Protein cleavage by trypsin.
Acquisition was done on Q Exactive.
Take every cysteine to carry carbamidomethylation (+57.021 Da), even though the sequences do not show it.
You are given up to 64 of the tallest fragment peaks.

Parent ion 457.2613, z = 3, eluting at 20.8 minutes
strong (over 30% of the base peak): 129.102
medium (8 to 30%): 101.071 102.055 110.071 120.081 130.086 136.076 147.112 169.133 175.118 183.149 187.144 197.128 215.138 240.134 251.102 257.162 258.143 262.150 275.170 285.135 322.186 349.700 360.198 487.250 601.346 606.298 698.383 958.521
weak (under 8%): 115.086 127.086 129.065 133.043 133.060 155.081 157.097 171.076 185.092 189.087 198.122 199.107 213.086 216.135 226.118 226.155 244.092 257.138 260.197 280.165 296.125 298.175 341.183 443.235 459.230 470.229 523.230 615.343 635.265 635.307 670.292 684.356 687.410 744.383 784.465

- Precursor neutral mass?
  Using (m/z − 1.00728) × 3, the mass is 1368.762 Da.

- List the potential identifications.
  KSPVTLEKPDQK
Probability: 0.99

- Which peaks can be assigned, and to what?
  101.071: Imm-Q, 102.055: Imm-E, 129.102: y1-H2O, 130.086: y1-NH3, 147.112: y1, 157.097: b3^2, 198.122: b2-H2O, 199.107: b2-NH3, 216.135: b2, 257.162: y2-H2O, 258.143: y2-NH3, 275.170: y2, 280.165: PVT-H2O internal, 298.175: PVT internal, 341.183: KPD internal, 470.229: y4-NH3, 487.250: y4, 615.343: y5, 744.383: y6, 958.521: y8